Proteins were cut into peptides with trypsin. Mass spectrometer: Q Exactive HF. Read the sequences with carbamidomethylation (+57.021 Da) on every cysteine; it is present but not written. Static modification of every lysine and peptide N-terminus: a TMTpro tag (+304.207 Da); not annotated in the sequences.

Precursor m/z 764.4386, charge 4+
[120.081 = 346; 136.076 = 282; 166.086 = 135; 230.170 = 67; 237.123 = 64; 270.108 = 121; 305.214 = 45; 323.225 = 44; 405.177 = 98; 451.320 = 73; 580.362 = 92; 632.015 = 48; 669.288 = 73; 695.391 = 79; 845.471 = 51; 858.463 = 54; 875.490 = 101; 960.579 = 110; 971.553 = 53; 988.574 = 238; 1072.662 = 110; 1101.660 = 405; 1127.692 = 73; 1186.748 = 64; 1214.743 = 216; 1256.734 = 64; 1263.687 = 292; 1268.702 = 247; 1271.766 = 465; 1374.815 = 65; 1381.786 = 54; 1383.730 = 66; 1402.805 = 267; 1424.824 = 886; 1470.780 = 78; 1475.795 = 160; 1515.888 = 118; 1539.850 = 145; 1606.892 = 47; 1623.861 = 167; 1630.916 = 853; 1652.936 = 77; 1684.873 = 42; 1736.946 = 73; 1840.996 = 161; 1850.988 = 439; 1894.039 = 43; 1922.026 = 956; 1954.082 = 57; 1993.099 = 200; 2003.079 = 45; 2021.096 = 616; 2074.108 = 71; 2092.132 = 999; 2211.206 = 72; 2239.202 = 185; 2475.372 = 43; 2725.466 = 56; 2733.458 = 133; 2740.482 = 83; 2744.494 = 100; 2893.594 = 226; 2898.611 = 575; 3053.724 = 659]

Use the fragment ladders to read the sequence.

Taking the precursor at m/z 764.4386 with its charge of 4+, we get a neutral mass of 3053.725 Da.

y ladder from the C-terminus, baseline water + proton = 19.018:
y1 451.320: +432.302 = K(+304.21)
y2 580.362: +129.042 = E
y3 695.391: +115.029 = D
y4 1127.692: +432.301 = K(+304.21)
y5 1256.734: +129.042 = E
y7 1424.824: +168.090 = a gap (could be A + P, in either order)
y8 1539.850: +115.026 = D
y9 1652.936: +113.086 = L/I
y11 1840.996: +188.060 = a gap (could be G + M, or S + T, in either order)
y12 1954.082: +113.086 = L/I
Step from the last y ion to MH+: 1100.65 = a stretch of undetermined residues

b series from the N-terminal end, starting value H+ (1.007):
b ion 875.490: +874.483 = a stretch of undetermined residues
b ion 988.574: +113.084 = L/I
b ion 1101.660: +113.086 = L/I
b ion 1214.743: +113.083 = L/I
b ion 1271.766: +57.023 = G
b ion 1402.805: +131.039 = M
b ion 1515.888: +113.083 = L/I
b ion 1630.916: +115.028 = D
b ion 2475.372: +844.456 = a stretch of undetermined residues
Mass difference, last b ion to MH+ minus H2O: 561.35 = a gap (could be E + K(+304.21), in either order)

Putting the steps together: [874.483]LLLGMLD[168.090]EKDEK. This is not a full sequence. Read L as L or I.

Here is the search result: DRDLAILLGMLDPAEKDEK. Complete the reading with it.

874.483 = (+304.21)-DRDLA (calculated 874.483)
168.090 = PA (calculated 168.090)
Calculated mass 3053.725 Da; observed 3053.725 Da.

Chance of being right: 99%
Annotation: 305.214 [cleaved tag] | 451.320 [y1] | 580.362 [y2] | 695.391 [y3] | 845.471 [int. PAEKD] | 858.463 [b5-NH3] | 875.490 [b5] | 960.579 [a6] | 971.553 [b6-NH3] | 988.574 [b6] | 1101.660 [b7] | 1127.692 [y4] | 1186.748 [a8] | 1214.743 [b8] | 1256.734 [y5] | 1271.766 [b9] | 1374.815 [a10] | 1402.805 [b10] | 1424.824 [y7] | 1515.888 [b11] | 1539.850 [y8] | 1630.916 [b12] | 1652.936 [y9] | 1840.996 [y11] | 1954.082 [y12] | 2475.372 [b17]